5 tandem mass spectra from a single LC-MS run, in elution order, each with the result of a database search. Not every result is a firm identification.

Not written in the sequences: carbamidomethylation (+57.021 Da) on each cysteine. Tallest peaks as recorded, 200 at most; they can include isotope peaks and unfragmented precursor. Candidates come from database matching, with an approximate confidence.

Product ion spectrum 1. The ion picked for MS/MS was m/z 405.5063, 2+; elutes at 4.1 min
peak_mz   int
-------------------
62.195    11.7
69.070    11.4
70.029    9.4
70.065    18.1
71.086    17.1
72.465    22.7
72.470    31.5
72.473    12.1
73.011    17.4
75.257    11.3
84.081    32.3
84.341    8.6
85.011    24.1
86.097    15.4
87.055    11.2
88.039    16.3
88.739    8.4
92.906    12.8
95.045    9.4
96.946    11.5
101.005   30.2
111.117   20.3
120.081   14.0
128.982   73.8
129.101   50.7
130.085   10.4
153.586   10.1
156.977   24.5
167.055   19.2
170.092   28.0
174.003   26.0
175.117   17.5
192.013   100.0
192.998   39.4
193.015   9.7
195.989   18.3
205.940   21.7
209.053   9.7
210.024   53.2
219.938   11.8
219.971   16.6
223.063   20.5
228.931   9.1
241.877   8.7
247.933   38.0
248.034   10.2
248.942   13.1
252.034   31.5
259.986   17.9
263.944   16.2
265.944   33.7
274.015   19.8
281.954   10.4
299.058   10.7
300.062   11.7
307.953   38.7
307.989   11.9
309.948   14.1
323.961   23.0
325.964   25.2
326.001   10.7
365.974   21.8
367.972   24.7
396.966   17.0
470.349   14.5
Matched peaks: nothing assigned
Rank 1: unassigned

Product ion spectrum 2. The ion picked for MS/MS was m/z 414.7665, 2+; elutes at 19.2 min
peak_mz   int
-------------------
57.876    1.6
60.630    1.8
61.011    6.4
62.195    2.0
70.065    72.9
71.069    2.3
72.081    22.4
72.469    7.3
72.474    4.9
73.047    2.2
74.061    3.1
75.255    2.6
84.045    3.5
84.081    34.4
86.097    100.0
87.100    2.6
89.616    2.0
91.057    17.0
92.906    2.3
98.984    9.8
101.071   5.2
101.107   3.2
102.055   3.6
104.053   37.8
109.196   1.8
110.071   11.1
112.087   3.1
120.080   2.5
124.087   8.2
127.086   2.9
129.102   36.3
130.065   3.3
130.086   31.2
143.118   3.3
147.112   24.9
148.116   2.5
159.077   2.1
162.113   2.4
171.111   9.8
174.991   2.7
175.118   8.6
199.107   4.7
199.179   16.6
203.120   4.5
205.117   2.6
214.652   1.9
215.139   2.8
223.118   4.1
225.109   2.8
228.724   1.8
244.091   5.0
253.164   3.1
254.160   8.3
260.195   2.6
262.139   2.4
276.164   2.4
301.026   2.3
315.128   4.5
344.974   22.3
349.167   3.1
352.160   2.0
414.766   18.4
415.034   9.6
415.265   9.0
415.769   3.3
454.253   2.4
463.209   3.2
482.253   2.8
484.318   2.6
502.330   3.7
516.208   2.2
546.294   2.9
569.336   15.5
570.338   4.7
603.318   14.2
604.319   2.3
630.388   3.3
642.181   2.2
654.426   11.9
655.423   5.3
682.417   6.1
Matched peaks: nothing assigned
Rank 1: unknown

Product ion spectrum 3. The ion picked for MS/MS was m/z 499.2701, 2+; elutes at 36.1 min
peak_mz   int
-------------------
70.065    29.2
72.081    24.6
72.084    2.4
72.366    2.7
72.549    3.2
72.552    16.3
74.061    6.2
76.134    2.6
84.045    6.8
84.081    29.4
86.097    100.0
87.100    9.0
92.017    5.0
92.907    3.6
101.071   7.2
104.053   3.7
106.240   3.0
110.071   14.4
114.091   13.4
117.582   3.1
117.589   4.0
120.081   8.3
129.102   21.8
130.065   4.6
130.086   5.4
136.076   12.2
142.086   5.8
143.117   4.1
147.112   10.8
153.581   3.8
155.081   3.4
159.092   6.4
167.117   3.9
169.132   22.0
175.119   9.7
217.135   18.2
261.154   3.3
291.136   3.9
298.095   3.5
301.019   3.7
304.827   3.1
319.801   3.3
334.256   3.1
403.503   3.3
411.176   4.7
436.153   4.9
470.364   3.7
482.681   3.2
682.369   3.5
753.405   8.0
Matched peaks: 147.11: y1, 682.37: y6, 753.41: y7, 129.10: y1-H2O, 130.09: y1-NH3, 217.14: a2, 74.06: imm. T, 84.08: imm. K-NH3, 86.10: imm. L/I, 104.05: imm. M, 136.08: imm. Y, 87.10: imm. L/I iso1
Rank 1: IMATGTYLK
Est. probability: 60%

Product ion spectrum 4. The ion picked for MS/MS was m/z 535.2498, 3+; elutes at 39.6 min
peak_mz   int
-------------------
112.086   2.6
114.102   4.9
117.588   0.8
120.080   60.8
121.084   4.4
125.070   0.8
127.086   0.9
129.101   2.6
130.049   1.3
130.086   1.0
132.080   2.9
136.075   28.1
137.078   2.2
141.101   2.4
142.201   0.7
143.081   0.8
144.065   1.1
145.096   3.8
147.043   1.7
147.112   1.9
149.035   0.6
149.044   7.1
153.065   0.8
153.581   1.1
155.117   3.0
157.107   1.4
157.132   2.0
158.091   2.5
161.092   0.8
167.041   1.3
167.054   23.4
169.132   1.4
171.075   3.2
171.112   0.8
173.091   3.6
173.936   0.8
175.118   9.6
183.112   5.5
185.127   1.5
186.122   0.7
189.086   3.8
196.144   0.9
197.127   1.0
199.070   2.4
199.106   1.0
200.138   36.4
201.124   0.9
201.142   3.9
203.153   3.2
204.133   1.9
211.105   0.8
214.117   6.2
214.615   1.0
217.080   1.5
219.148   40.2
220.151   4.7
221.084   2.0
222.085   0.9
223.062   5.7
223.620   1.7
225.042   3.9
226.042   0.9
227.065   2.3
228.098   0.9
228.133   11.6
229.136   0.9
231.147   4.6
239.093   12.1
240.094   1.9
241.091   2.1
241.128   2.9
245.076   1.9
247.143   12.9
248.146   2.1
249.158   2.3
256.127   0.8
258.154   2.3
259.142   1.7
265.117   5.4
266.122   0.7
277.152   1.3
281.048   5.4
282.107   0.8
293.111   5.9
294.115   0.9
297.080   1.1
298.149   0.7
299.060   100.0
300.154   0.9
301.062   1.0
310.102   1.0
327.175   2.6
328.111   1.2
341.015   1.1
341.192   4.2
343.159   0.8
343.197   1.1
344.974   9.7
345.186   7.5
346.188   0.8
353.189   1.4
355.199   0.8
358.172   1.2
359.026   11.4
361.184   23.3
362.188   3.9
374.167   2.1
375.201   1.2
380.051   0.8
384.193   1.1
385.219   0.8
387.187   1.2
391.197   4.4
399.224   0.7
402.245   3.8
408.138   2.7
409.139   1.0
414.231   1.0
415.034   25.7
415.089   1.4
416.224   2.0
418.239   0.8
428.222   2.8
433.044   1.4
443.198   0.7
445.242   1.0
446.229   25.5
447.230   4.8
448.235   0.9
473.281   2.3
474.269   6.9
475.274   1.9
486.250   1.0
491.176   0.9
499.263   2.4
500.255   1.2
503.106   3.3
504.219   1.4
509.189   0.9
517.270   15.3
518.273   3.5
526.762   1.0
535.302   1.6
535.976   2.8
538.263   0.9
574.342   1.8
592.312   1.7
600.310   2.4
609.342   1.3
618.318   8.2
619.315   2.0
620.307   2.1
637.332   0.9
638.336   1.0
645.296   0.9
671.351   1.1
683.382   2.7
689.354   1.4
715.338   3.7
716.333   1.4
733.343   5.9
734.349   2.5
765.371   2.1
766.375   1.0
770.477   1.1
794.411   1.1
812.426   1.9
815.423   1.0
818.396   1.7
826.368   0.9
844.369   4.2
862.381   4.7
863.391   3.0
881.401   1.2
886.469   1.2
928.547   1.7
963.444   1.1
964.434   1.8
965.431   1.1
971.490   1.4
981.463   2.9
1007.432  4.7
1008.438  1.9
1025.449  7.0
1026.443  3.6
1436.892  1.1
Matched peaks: nothing assigned
Rank 1: none found

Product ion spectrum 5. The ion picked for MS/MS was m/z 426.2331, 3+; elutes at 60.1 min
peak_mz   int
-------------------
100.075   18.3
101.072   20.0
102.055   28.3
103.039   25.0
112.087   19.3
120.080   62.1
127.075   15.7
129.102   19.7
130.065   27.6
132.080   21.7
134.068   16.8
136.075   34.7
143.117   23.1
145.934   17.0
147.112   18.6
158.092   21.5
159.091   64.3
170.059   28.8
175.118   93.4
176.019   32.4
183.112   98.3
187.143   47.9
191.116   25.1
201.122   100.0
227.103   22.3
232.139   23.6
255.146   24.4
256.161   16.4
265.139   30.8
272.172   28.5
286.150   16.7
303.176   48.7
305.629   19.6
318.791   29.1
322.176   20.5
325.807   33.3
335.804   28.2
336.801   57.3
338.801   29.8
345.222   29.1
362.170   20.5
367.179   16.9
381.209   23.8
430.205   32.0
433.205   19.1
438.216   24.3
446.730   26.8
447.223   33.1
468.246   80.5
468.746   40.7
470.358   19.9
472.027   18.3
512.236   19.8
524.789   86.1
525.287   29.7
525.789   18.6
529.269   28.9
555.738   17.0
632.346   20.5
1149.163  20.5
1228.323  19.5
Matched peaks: nothing assigned
Rank 1: no confident match

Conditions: Sample species: Nitrospira moscoviensis. Recorded for this sample: run type: fraction series; strain: M-1; genome: NZ_CP011801.1; material: cells; medium: NOB mineral salts medium with nitrite; setting: membrane bioreactor, steady state; extract: soluble protein fraction, high pH reversed-phase fractionated; fraction: high pH fraction 4. For digestion, trypsin was used. MS instrument: Q Exactive.